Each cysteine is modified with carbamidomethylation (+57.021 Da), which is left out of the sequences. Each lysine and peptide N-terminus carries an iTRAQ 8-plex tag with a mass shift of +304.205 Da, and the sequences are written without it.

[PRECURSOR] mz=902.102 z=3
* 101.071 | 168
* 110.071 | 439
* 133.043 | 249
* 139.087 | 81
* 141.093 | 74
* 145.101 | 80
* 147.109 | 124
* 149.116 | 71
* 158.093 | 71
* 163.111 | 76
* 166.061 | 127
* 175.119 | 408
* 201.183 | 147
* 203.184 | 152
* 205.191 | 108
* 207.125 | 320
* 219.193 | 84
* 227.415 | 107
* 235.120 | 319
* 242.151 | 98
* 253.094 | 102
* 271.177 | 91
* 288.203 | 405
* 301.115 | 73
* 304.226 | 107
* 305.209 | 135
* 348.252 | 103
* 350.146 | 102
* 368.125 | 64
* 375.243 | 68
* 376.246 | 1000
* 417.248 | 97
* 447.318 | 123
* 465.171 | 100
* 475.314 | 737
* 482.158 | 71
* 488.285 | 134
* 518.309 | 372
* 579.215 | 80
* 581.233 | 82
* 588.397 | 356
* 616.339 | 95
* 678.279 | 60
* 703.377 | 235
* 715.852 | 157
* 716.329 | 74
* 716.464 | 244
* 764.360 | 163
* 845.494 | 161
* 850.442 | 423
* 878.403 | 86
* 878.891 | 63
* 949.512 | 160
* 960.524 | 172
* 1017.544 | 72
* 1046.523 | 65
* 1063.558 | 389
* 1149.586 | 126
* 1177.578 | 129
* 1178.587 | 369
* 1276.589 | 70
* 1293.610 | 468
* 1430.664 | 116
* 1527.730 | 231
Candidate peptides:
1. AVLQEN(deam)GCPHDDNVFSQAELR [0.99]
Calculated mass: 2703.2865 Da
Backbone bonds with an ion: 20 of 20
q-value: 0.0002
Taxon: Capra hircus
Fragment annotation: 101.071 (immonium Q), 110.071 (immonium H), 133.043 (immonium C(cam)), 158.093 (y1-NH3), 175.119 (y1), 207.125 (internal-PH-CO), 235.120 (internal-PH), 242.151 (internal-LQ), 253.094 (internal-HD), 271.177 (y2-NH3), 288.203 (y2), 348.252 (a1), 350.146 (internal-PHD), 376.246 (b1), 417.248 (y3), 447.318 (a2), 465.171 (internal-PHDD), 475.314 (b2), 488.285 (y4), 579.215 (internal-PHDDN), 588.397 (b3), 616.339 (y5), 678.279 (internal-PHDDNV), 703.377 (y6), 716.464 (b4), 764.360 (y13 2+), 845.494 (b5), 850.442 (y7), 878.403 (b13 2+), 949.512 (y8), 960.524 (b6), 1017.544 (b7), 1046.523 (y9-NH3), 1063.558 (y9), 1149.586 (a8), 1177.578 (b8), 1178.587 (y10), 1276.589 (y11-NH3), 1293.610 (y11), 1430.664 (y12), 1527.730 (y13)

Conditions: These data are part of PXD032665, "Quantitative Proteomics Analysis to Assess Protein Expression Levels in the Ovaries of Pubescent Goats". Sample from Capra hircus. Sample conditions: strain: Anhui white goat; material: ovary; itraq mix: prepubertal and pubertal ovaries. Cleavage enzyme: trypsin. The mass spectrometer used for acquisition was Q Exactive HF.